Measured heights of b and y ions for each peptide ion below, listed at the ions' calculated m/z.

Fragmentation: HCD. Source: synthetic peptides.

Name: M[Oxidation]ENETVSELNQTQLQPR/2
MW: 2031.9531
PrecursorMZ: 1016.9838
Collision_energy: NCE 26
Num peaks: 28
175.12 4 y1
272.17 84 y2
277.09 17 b2
391.13 14 b3
400.23 35 y3
513.31 19 y4
520.17 23 b4
621.22 15 b5
641.37 16 y5
720.29 13 b6
742.42 27 y6
807.32 4 b7
870.48 19 y7
936.36 5 b8
984.52 42 y8
1049.45 4 b9
1097.61 34 y9
1163.49 2 b10
1226.65 23 y10
1291.55 4 b11
1313.68 100 y11
1392.59 2 b12
1412.75 27 y12
1513.80 22 y13
1520.65 2 b13
1633.74 3 b14
1642.84 8 y14
1761.80 4 b15

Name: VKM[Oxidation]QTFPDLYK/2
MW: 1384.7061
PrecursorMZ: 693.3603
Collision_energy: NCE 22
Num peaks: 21
147.11 30 y1
228.17 83 b2
310.18 30 y2
375.21 20 b3
423.26 43 y3
503.26 10 b4
538.29 3 y4
538.78 7 b9++
579.78 57 y9++
604.31 17 b5
620.31 3 b10++
635.34 70 y5
643.83 77 y10++
751.38 37 b6
782.41 40 y6
883.46 33 y7
963.46 30 b8
1011.51 40 y8
1076.54 17 b9
1158.55 100 y9
1239.61 20 b10

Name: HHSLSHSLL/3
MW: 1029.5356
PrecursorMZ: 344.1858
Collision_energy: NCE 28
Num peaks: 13
132.10 77 y1
138.07 13 b2++
245.19 4 y2
275.13 68 b2
281.64 4 b5++
350.17 99 b6++
362.16 19 b3
393.69 100 b7++
450.23 4 b8++
475.24 10 b4
556.31 7 y5
562.27 54 b5
699.33 6 b6

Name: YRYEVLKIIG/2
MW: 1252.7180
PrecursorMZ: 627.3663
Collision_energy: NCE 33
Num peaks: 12
189.12 12 y2
302.21 2 y3
320.17 3 b2
430.30 2 y4
476.77 4 b7++
533.31 74 b8++
589.85 16 b9++
612.28 15 b4
711.35 31 b5
824.43 100 b6
952.53 70 b7
1065.61 13 b8